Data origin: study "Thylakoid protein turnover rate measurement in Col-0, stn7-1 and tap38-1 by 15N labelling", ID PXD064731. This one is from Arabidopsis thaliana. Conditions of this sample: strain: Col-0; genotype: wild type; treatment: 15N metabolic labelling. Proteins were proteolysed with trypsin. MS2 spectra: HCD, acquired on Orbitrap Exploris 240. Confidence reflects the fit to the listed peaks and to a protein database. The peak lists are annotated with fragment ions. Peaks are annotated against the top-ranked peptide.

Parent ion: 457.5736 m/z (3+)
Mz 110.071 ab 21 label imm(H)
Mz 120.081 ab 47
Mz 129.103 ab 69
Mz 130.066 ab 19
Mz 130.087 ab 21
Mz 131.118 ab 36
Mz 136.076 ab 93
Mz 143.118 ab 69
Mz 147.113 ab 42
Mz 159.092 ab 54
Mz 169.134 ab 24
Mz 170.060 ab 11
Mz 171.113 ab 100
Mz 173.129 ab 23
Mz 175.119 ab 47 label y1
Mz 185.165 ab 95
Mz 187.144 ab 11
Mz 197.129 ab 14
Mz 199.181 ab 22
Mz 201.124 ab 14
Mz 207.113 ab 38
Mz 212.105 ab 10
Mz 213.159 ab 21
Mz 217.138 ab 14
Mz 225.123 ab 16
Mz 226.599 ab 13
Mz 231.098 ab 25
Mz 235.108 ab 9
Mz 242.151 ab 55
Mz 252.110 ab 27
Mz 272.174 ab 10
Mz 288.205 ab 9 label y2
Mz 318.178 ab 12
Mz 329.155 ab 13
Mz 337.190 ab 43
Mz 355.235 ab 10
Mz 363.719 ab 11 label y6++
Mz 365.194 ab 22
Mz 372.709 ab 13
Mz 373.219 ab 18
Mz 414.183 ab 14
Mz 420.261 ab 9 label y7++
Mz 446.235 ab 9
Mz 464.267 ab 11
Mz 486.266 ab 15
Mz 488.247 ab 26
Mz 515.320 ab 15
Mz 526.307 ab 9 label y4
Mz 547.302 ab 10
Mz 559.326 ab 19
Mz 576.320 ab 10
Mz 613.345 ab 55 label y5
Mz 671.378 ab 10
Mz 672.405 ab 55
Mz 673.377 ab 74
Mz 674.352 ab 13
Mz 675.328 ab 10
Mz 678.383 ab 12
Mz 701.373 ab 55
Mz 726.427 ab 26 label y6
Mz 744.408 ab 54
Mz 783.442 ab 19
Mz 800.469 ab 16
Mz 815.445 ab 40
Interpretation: NNESSLISTHLR
Assignment confidence: 0.90
Lower-ranked matches: none
PTMs: none; Molecular formula: C56H95N19O21; Calculated monoisotopic mass: 1369.6950 Da; Precursor error: +2.9 ppm; Matched intensity: 10%; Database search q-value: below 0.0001; Precursor neutral mass: 1369.699 Da
Looks chimeric with: LQLLQGNK/2 at m/z 457.28, with 147.113 (y1); 242.151 (b2); 318.178 (y3); 355.235 (b3); 446.235 (y4); 559.326 (y5); 672.405 (y6); 800.469 (y7)